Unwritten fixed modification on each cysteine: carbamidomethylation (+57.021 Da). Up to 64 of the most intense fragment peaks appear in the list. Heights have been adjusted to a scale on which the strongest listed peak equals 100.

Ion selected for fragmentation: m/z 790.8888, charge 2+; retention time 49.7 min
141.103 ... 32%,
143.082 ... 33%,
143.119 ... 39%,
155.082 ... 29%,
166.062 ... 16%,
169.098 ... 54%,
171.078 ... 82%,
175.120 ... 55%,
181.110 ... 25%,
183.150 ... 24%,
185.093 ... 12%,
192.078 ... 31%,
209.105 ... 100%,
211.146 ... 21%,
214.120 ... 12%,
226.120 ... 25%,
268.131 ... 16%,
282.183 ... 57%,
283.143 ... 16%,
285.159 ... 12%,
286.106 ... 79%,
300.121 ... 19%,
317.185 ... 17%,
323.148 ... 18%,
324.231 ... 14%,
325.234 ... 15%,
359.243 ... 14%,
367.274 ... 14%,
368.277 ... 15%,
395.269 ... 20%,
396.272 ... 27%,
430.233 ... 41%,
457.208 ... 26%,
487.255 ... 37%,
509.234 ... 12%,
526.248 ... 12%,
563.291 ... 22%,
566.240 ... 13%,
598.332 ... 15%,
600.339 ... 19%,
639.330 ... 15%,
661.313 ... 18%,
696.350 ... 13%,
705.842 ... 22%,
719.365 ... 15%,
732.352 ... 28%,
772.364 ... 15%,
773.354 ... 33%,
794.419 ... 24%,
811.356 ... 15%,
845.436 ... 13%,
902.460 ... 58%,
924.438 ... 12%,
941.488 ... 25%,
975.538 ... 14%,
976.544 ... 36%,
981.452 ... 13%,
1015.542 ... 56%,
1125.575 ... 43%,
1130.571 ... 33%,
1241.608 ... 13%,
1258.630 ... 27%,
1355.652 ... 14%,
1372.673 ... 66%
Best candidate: GIP[Oxidation]GDP[Oxidation]AFGHLGP[Oxidation]P[Oxidation]GK
Probability correct: 70%
Annotated peaks:
141.103 ... 32% ?,
143.082 ... 33% ?,
143.119 ... 39% a(2),
155.082 ... 29% ?,
166.062 ... 16% ?,
169.098 ... 54% ?,
171.078 ... 82% ?,
175.120 ... 55% ?,
181.110 ... 25% ?,
183.150 ... 24% ?,
185.093 ... 12% ?,
192.078 ... 31% ?,
209.105 ... 100% ?,
211.146 ... 21% ?,
214.120 ... 12% ?,
226.120 ... 25% ?,
268.131 ... 16% ?,
282.183 ... 57% ?,
283.143 ... 16% ?,
285.159 ... 12% ?,
286.106 ... 79% ?,
300.121 ... 19% ?,
317.185 ... 17% y(3),
323.148 ... 18% ?,
324.231 ... 14% ?,
325.234 ... 15% ?,
359.243 ... 14% ?,
367.274 ... 14% ?,
368.277 ... 15% ?,
395.269 ... 20% ?,
396.272 ... 27% ?,
430.233 ... 41% y(4),
457.208 ... 26% ?,
487.255 ... 37% y(5),
509.234 ... 12% ?,
526.248 ... 12% ?,
563.291 ... 22% y(11)++,
566.240 ... 13% ?,
598.332 ... 15% ?,
600.339 ... 19% y(6),
639.330 ... 15% ?,
661.313 ... 18% ?,
696.350 ... 13% ?,
705.842 ... 22% y(14)++,
719.365 ... 15% ?,
732.352 ... 28% ?,
772.364 ... 15% ?,
773.354 ... 33% ?,
794.419 ... 24% y(8),
811.356 ... 15% ?,
845.436 ... 13% ?,
902.460 ... 58% ?,
924.438 ... 12% ?,
941.488 ... 25% y(9),
975.538 ... 14% ?,
976.544 ... 36% ?,
981.452 ... 13% b(10),
1015.542 ... 56% ?,
1125.575 ... 43% y(11),
1130.571 ... 33% ?,
1241.608 ... 13% ?,
1258.630 ... 27% ?,
1355.652 ... 14% ?,
1372.673 ... 66% ?

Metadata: The analysed material came from Homo sapiens. Conditions of this sample: material: decellularized lung tissue. The proteins underwent trypsin digestion. These are HCD spectra acquired on Orbitrap Fusion Lumos.